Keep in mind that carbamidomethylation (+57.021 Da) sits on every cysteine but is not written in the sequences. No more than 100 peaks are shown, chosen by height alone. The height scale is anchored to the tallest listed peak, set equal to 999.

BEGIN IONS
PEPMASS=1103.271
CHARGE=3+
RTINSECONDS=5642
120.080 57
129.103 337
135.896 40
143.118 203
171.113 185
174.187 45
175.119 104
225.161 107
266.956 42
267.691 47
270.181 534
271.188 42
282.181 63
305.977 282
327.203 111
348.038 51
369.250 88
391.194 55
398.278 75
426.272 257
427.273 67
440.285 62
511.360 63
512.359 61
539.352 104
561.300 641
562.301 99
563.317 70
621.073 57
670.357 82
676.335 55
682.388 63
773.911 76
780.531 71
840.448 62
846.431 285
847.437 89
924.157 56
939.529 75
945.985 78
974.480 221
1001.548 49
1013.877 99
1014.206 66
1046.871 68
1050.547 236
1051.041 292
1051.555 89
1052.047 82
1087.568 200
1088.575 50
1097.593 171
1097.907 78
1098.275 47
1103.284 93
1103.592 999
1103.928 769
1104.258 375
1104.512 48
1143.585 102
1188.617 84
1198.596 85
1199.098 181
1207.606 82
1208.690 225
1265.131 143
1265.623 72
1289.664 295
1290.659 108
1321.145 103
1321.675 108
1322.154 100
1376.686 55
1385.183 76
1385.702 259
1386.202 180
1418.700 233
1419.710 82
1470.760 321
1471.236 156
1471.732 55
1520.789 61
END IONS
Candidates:
* GIVVGIKLDQGGAPLAGTNKETTIQGLDGLSER (confident, 99%)
Calculated mass: 3306.7783 Da | Share of listed intensity explained: 47% | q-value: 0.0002 | Taxon: Homo sapiens | Order not shown by the fragments: G1-I2, K7-L8, D9-A13, P14-N19, G26-L27, G29-L30, S31-E32
Ion assignments: a2 at 143.118, b2 at 171.113, y1 at 175.119, b3 at 270.181, internal APL at 282.181, b4 at 369.250, y3 at 391.194, a5 at 398.278, b5 at 426.272, b5+i at 427.273, a6 at 511.360, b6 at 539.352, y5 at 561.300, y5+i at 562.301, y6 at 676.335, y14(2+) at 773.911, b8 at 780.531, y8 at 846.431, y8+i at 847.437, y9 at 974.480, b21-17(2+) at 1001.548, y20(2+) at 1050.547, y20(2+)+i at 1051.041, y10 at 1087.568, y10+i at 1088.575, prec-17(3+) at 1097.593, y11 at 1188.617, y24-17(2+) at 1198.596, y24-17(2+)+i at 1199.098, b13 at 1208.690, y12 at 1289.664, y12+i at 1290.659, y27-17(2+) at 1376.686, y13 at 1418.700, y13+i at 1419.710

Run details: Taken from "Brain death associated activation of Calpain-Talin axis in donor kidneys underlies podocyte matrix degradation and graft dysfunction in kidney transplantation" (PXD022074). The biological material was derived from Homo sapiens. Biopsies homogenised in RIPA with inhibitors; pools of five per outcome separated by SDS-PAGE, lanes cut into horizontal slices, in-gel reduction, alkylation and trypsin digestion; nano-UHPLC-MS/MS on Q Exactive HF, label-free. The sample: run type: fraction series; material: kidney cortex biopsy, pooled; fraction: gel slice 15. Peptides were generated by digestion with trypsin. The instrument in this experiment was Q Exactive HF.